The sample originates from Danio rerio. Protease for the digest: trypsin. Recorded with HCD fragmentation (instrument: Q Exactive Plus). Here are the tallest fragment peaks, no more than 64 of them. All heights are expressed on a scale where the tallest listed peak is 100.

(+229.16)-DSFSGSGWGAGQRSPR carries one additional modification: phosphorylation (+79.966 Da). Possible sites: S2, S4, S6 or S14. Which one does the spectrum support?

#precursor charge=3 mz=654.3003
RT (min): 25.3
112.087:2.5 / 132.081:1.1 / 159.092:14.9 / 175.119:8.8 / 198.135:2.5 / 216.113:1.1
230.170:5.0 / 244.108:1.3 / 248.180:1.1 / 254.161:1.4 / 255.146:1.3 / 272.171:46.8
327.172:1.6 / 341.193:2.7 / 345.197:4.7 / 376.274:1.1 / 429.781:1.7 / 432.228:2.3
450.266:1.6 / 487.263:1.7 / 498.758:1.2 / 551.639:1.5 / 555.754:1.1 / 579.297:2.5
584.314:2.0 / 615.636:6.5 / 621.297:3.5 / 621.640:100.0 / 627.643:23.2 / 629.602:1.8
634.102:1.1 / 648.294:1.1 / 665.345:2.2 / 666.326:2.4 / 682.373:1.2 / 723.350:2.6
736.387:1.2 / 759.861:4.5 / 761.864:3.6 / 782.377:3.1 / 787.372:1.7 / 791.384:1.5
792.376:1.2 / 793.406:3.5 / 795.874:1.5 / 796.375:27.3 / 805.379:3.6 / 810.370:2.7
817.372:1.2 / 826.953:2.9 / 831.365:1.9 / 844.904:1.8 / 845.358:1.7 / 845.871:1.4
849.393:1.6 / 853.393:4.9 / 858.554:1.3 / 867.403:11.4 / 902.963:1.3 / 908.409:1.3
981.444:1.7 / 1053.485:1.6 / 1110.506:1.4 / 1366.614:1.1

Agreement with b13²⁺ at 761.864, b7 at 867.403 and b8 at 1053.485 is found for S14 but not for S6. Placement on S14 fits b5 at 723.350, b13²⁺ at 761.864 and b7 at 867.403; placement on S4 does not. b5 at 723.350, b13²⁺ at 761.864 and b7 at 867.403 can be explained by S14 but not by S2. The site is S14, that is, (+229.16)-DSFSGSGWGAGQRS(+79.97)PR.

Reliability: confident
Peak assignments: [(112.087, "imm(R-NH3)"), (159.092, "imm(W)"), (175.119, "y1"), (216.113, "int(GW-CO)"), (230.170, "cleaved tag"), (244.108, "int(GW)"), (254.161, "y2-H2O"), (255.146, "y2-NH3"), (272.171, "y2"), (341.193, "y3-H3PO4"), (345.197, "b1"), (432.228, "b2"), (498.758, "y9-H3PO4²⁺"), (579.297, "b3"), (621.640, "precursor-H3PO4³⁺"), (666.326, "b4"), (682.373, "y6-H3PO4"), (723.350, "b5"), (759.861, "y15-H3PO4²⁺"), (761.864, "b13²⁺"), (792.376, "b6-H2O"), (796.375, "b14-H3PO4²⁺"), (844.904, "b15-H3PO4²⁺"), (845.358, "b14²⁺"), (849.393, "b7-H2O"), (867.403, "b7"), (908.409, "y8"), (1053.485, "b8"), (1110.506, "b9"), (1366.614, "b12")]